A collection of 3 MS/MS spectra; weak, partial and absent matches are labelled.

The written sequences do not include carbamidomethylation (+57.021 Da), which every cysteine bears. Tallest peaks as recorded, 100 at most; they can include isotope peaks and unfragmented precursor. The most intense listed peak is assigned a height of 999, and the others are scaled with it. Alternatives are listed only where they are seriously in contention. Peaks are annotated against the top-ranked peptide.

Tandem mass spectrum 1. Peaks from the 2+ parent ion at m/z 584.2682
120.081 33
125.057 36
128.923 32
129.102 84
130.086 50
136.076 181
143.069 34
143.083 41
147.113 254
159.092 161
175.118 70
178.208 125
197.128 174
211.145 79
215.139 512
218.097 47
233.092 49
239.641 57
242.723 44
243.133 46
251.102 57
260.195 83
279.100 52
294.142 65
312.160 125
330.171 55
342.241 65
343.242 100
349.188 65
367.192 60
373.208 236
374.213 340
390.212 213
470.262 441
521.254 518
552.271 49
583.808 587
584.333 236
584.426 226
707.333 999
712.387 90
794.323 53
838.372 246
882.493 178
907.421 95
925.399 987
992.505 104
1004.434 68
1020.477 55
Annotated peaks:
y1	175.118
y3	390.212
y4	521.254
y5	707.333
y6	838.372
y7	925.399
b2	243.133
b3	330.171
y8-H2O	1020.477
b3-H2O	312.160
a2	215.139
imm. W	159.092
Peptide candidates:
1. ELSMWMSQR, 99%
Intensity explained: 47% | Cleavages seen: 6 of 8 | Stretches of unproven order: E1-L2, S7-Q8

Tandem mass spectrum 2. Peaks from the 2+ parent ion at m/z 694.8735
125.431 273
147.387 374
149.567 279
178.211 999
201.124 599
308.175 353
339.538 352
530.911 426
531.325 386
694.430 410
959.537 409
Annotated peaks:
y4	531.325
b2	201.124
Peptide candidates:
1. SIEDNVISIDRK, 60%

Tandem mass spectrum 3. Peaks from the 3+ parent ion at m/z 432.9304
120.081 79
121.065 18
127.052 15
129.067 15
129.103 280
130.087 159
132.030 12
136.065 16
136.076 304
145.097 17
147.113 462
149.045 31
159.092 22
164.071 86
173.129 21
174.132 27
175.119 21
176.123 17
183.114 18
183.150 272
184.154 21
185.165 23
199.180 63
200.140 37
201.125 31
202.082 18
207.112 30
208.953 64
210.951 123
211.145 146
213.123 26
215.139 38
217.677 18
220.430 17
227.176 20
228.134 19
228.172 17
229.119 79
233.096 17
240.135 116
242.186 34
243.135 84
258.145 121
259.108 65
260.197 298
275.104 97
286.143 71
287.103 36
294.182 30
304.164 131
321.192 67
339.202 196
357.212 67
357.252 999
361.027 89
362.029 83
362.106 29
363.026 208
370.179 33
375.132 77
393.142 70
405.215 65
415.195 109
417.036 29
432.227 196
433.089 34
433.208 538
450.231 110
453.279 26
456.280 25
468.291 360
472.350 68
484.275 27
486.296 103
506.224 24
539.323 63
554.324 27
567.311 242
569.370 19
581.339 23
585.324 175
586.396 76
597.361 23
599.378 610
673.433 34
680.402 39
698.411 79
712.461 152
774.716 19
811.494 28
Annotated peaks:
y1	147.113
y2	260.197
y3	357.252
y4	486.296
y5	599.378
y6	712.461
b2	258.145
b3	357.212
b5	585.324
b6	698.411
b7	811.494
y1-H2O	129.103
y1-NH3	130.087
y2-H2O	242.186
b2-H2O	240.135
b2-NH3²⁺	121.065
b3-H2O	339.202
b5-H2O	567.311
b6-H2O	680.402
internal PI-CO	183.150
internal LL-CO	199.180
internal VE-CO	201.125
internal PI	211.145
internal LE-CO	215.139
internal LL	227.176
internal KV	228.172
internal VE	229.119
internal LE	243.135
internal KVEV	456.280
internal PI-CO iso1	184.154
Peptide candidates:
1. EKVEVLLEPIK, 99%
Intensity explained: 55% | Cleavages seen: 8 of 10 | Stretches of unproven order: E1-K2, E4-V5

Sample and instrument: Species listed for the study: Spodoptera frugiperda and Trichoplusia ni. enzyme=trypsin. Fragment peaks have been charge-reduced to 1+ wherever their charge could be determined.